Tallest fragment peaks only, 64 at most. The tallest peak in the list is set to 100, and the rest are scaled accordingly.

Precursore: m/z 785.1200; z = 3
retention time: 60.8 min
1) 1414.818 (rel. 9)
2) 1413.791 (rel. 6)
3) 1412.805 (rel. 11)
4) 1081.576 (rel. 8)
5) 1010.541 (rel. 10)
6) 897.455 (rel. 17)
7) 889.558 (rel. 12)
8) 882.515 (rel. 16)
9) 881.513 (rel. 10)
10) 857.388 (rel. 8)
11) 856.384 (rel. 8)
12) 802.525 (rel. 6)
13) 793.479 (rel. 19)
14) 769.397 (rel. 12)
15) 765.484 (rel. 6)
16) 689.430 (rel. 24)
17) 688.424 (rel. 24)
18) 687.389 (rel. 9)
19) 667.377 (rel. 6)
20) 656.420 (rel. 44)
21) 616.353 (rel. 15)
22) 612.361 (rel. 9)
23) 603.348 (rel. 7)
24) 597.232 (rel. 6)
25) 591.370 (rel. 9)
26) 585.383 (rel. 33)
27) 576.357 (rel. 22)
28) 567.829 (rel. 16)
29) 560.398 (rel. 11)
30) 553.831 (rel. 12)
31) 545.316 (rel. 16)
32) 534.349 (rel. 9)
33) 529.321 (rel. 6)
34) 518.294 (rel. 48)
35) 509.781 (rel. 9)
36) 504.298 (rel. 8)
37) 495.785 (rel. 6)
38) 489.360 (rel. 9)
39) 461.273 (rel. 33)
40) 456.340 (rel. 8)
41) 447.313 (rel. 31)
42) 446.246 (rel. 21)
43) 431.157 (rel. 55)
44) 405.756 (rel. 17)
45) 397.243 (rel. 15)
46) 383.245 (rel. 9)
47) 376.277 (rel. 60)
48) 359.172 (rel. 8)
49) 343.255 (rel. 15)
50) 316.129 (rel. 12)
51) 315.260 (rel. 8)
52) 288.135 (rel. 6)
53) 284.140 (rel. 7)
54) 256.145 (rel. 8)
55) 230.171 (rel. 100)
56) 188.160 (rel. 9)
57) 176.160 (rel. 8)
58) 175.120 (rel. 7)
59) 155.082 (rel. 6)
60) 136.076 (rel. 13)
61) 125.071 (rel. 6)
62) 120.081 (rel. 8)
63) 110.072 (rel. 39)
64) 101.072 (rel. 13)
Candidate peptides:
- (tmt)-ILEAHQNVAQMSLIEAK(tmt)	99%
Mods: a TMT 6/10/11-plex tag on the N-terminus and a TMT 6/10/11-plex tag on K17
Molecular formula: C98[13C]8H179N25[15N]2O30S
Theoretical neutral mass: 2352.3241 Da
Error: +6.0 ppm
From protein: Fermitin family homolog 2 (Fermt2, Q8CIB5)
Protein positions: 539-555
Precursor neutral mass: 2352.338 Da
Peak annotations:
376.277	y1
447.313	y2
576.357	y3
802.525	y5
889.558	y6
343.255	b1
456.340	b2
585.383	b3
656.420	b4
793.479	b5
397.243	b5^2+
461.273	b6^2+
518.294	b7^2+
567.829	b8^2+
603.348	b9^2+
667.377	b10^2+
509.781	b7-17^2+
315.260	a1
765.484	a5
101.072	immonium Q
110.072	immonium H
230.171	whole tag

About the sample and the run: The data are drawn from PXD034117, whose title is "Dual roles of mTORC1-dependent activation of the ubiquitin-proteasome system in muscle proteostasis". The sample was sourced from Mus musculus. Conditions of this sample: material: skeletal muscle. Digestion of the proteins employed trypsin. Instrument = Q Exactive HF.